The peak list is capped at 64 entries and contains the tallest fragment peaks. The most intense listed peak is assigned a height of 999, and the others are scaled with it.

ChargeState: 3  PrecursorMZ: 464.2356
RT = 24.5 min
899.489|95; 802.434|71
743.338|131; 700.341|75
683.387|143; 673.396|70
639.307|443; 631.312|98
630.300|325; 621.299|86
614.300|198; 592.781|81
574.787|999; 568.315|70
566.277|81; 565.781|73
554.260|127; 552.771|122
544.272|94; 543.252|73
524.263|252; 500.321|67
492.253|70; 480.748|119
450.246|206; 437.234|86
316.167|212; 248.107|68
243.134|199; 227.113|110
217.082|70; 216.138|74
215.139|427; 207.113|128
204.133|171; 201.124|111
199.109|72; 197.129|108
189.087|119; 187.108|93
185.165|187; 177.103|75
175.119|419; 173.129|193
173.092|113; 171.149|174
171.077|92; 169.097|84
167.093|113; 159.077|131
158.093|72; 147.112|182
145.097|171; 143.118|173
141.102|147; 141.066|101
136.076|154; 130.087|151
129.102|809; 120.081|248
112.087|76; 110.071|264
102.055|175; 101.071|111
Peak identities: 574.79 = y10^2+, 639.31 = y11^2+, 215.14 = a2, 175.12 = y1, 630.30 = y11-H2O^2+, 524.26 = y9^2+, 316.17 = y5^2+, 243.13 = b2, 614.30 = y5-NH3, 102.06 = E immonium, 743.34 = y6-NH3, 480.75 = y8^2+, 437.23 = y7^2+, 566.28 = y10-NH3^2+, 112.09 = R-NH3 immonium, 565.78 = y10-H2O^2+, 158.09 = y1-NH3
Sequence: IETSSLEGENRR
Chance of being right: 99%
Formula: C55H95N19O23
Calculated monoisotopic mass: 1389.6848 Da
Error: +0.1 ppm
Matched intensity: 40%
Bond coverage: 7 of 11
Protein: Nidogen 2 (NID2, F6VYL1)
Taxon: Equus caballus
Observed mass: 1389.685 Da

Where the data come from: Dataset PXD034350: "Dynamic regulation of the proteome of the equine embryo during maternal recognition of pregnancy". Taxonomy: Equus caballus. The sample: material: embryo (conceptus). Proteolysis: trypsin. Precursors were fragmented using HCD; instrument: Q Exactive HF.